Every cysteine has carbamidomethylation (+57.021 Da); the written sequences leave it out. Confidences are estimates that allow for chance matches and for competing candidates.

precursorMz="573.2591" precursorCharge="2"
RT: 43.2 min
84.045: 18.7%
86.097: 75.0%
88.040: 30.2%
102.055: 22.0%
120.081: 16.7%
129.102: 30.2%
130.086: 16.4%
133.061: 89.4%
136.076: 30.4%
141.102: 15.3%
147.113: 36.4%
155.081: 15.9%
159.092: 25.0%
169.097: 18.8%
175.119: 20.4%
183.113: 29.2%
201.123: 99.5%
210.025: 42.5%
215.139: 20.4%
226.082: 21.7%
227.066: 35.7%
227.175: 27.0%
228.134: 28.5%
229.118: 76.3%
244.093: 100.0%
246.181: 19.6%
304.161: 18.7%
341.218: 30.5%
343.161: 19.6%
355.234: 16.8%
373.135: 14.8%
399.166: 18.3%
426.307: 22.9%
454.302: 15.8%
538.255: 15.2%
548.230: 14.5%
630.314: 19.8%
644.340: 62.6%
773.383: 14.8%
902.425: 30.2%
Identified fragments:
- 244.093: b2
- 644.340: y5
- 147.113: y1
- 227.066: b2-NH3
- 88.040: a1
- 129.102: y1-H2O
- 902.425: y7
- 159.092: imm W
- 102.055: imm E
- 226.082: b2-H2O
- 246.181: y2
- 84.045: imm E-H2O
- 399.166: int(PDW)
- 130.086: y1-NH3
- 773.383: y6
- 373.135: b3
Peptide: DQEEPDWVK
Conf.: confident, 99%
Modified residues: none
Chemical formula: C50H72N12O19
Calculated monoisotopic mass: 1144.5037 Da
Precursor mass error: -0.0 ppm
Explained intensity: 39%
Bonds covered: 5 of 8
Taxon: Porites lobata
Observed mass: 1144.504 Da

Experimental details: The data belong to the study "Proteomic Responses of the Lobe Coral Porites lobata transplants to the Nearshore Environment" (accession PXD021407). Sample from Porites lobata. Cleavage enzyme: trypsin. Mass spectrometer Q Exactive, fragmentation HCD.